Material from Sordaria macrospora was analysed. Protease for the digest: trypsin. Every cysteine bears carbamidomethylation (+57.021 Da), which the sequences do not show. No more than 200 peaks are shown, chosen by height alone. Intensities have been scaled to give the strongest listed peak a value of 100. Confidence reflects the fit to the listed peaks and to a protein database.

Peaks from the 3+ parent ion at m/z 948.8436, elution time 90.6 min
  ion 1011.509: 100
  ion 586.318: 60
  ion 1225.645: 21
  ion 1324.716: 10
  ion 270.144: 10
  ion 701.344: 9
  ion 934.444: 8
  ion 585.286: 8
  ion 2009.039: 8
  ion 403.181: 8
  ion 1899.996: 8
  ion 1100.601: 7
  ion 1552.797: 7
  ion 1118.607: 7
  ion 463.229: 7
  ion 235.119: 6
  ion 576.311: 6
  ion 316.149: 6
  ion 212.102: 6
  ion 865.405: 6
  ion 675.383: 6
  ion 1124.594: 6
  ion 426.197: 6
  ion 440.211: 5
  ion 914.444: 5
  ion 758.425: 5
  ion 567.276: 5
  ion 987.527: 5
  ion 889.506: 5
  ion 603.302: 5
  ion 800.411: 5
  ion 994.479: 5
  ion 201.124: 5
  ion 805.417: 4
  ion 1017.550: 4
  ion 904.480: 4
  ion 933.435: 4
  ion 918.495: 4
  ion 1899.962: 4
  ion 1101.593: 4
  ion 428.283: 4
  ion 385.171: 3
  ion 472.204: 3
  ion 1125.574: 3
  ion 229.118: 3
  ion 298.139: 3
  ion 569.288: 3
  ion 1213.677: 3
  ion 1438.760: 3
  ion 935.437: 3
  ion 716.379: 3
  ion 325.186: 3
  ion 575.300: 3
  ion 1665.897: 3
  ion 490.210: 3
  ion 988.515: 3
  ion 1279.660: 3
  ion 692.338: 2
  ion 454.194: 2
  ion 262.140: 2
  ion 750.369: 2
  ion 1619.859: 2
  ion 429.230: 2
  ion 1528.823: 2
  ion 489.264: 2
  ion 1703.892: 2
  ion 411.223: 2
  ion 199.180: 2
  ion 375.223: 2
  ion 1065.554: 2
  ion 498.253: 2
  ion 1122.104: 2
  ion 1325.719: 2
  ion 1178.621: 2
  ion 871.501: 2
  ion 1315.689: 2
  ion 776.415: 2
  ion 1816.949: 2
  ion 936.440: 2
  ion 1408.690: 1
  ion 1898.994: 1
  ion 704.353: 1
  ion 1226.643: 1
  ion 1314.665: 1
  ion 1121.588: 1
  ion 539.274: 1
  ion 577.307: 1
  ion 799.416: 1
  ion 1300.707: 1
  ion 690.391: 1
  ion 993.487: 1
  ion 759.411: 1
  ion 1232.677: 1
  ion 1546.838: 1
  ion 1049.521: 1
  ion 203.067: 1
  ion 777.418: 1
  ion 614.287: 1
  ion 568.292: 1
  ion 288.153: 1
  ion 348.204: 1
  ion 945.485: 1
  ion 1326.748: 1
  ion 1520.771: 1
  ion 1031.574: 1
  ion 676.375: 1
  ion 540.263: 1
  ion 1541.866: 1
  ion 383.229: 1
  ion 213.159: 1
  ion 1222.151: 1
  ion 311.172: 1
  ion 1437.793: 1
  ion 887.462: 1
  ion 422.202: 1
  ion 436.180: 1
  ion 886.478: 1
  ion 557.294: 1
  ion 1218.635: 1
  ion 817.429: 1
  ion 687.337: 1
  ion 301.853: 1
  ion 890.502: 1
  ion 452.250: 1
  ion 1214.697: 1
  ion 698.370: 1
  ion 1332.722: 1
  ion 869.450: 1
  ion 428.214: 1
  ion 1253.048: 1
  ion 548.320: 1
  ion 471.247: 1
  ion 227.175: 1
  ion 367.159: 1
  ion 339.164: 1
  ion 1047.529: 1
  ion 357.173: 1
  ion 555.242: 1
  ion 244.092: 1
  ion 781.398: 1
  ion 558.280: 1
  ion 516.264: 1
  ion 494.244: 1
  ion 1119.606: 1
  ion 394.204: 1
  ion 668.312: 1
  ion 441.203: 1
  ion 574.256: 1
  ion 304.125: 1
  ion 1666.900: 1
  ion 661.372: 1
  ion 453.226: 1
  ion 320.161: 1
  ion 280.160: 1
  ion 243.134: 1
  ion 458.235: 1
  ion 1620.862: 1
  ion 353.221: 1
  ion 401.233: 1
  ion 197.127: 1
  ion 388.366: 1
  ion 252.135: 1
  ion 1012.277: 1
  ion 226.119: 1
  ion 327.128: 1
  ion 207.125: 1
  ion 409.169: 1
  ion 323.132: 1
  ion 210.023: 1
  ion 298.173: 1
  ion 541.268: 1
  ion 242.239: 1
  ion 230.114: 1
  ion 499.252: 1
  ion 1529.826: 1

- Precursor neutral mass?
  Result 2843.509 Da; calc: (m/z − 1.00728) × 3.

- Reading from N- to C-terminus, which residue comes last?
  Lysine, symbol K.

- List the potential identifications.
  SSLDSLITQPHLDIVTLPNVDPNLDK (90%)

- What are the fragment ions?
  199.18 is internal LI-CO | 201.12 is internal SL | 203.07 is internal DS | 212.10 is internal PN | 213.16 is internal IV | 226.12 is internal QP | 227.18 is internal LI | 229.12 is internal LD | 230.11 is internal TQ | 235.12 is internal PH | 262.14 is y2+ | 270.14 is b3-H2O+ | 288.15 is b3+ | 298.14 is internal SLD-H2O | 311.17 is internal PNV | 316.15 is internal SLD | 325.19 is internal LPN | 327.13 is internal DPN | 348.20 is internal PHL | 375.22 is y3+ | 385.17 is b4-H2O+ | 403.18 is b4+ | 426.20 is internal PNVD | 429.23 is internal LDSL | 440.21 is internal DPNL | 463.23 is internal PHLD | 471.25 is y4-H2O+ | 472.20 is b5-H2O+ | 489.26 is y4+ | 490.21 is b5+ | 569.29 is y5-NH3+ | 575.30 is a6+ | 576.31 is internal PHLDI | 585.29 is b6-H2O+ | 586.32 is y5+ | 603.30 is b6+ | 675.38 is internal PHLDIV | 698.37 is b7-H2O+ | 701.34 is y6+ | 704.35 is b13++ | 716.38 is b7+ | 799.42 is b8-H2O+ | 800.41 is y7+ | 817.43 is b8+ | 914.44 is y8+ | 945.49 is b9+ | 993.49 is y9-H2O+ | 994.48 is y9-NH3+ | 1011.51 is y9+ | 1121.59 is y20++ | 1124.59 is y10+ | 1178.62 is b22++ | 1225.65 is y11+ | 1226.64 is y11+ iso1 | 1324.72 is y12+ | 1325.72 is y12+ iso1 | 1437.79 is y13+ | 1520.77 is b14+ | 1552.80 is y14+ | 1619.86 is b15+ | 1620.86 is b15+ iso1 | 1665.90 is y15+ | 1666.90 is y15+ iso1 | 1703.89 is b16-NH3+ | 1816.95 is b17-NH3+ | 1900.00 is y17+

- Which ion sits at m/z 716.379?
  m/z: 716.379 | Ion: b7+ | Description: the first 7 residues (SSLDSLI), charge 1+

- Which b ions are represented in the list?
  b3, b4, b5, b6, b7, b8, b9, b13, b14, b15 and b22.

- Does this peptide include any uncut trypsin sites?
  None present.